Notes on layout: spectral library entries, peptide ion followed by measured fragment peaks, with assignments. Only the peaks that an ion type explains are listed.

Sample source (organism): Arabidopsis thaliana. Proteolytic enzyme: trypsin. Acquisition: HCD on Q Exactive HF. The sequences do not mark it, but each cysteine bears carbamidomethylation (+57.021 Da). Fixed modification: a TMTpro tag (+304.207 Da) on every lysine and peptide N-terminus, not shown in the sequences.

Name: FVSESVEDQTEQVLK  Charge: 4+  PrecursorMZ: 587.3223
101.071/25.6 Q immonium
102.055/30.8 E immonium
120.081/26.2 F immonium
305.214/24.3 cleaved tag
451.319/100.0 y1
452.280/30.2 b1
551.350/24.8 b2
564.403/48.1 y2
620.372/11.6 b3-H2O
638.381/12.3 b3
663.471/9.7 y3
767.424/15.0 b4
836.446/18.6 b5-H2O
854.455/14.3 b5
Confidence: 0.99

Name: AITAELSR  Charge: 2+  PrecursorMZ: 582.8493
102.055/35.4 E immonium
112.087/17.2 R-NH3 immonium
158.093/25.0 y1-NH3
175.119/100.0 y1
245.125/21.8 y2-NH3
305.214/69.6 cleaved tag
348.257/16.4 a1
375.235/41.6 y3
376.253/40.8 b1
489.336/24.8 b2
590.384/34.7 b3
661.420/23.6 b4
790.462/38.0 b5
Confidence: 0.99

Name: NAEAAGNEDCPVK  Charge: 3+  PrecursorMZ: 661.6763
102.055/8.8 E immonium
169.134/20.0 int PV-CO
172.072/8.0 int GN
197.129/4.7 int PV
226.082/5.1 int NE-H2O
244.093/9.9 int NE
301.114/5.1 int GNE
305.214/13.2 cleaved tag
324.225/17.1 y3^2
404.239/4.9 y4^2
419.257/16.1 b1
451.320/100.0 y1
490.295/18.9 b2
550.389/32.9 y2
591.342/7.3 a3
619.337/60.0 b3
647.441/87.2 y3
690.374/59.8 b4
761.411/35.7 b5
807.471/9.3 y4
818.432/19.5 b6
932.476/9.6 b7
1176.545/9.1 b9
Confidence: 0.99

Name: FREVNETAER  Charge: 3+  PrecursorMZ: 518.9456
102.055/65.9 E immonium
112.087/20.7 R-NH3 immonium
120.081/21.4 F immonium
158.093/23.1 y1-NH3
175.119/97.9 y1
305.214/100.0 cleaved tag
476.246/22.3 y4
719.332/18.4 y6
818.400/14.7 y7
947.442/19.4 y8
Confidence: 0.99